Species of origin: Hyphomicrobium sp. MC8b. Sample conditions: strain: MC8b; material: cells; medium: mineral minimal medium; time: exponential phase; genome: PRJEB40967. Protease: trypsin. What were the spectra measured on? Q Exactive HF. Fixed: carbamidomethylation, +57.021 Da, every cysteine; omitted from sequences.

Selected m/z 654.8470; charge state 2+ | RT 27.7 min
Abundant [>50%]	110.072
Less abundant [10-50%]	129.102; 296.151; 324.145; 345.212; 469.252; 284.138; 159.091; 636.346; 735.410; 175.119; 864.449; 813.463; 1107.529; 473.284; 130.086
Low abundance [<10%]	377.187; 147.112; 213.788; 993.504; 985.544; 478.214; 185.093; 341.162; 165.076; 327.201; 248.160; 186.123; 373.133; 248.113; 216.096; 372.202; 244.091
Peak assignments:
110.07	imm H
129.10	y1-H2O
130.09	y1-NH3
147.11	y1
159.09	imm W
186.12	internal GK
248.16	y2
284.14	internal PW
296.15	a2
324.15	b2
327.20	y3-H2O
341.16	internal PWG
345.21	y3
372.20	internal WGK
469.25	internal PWGK
478.21	b4-H2O
813.46	y7
985.54	y9
Proposed peptides:
#1 HWATPWGKPTK (confidence 99%)
Mods: none
Monoisotopic mass: 1307.6775 Da
Matched intensity: 70%
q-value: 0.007
Stretches of unproven order: H1-W2, A3-T4, P5-K8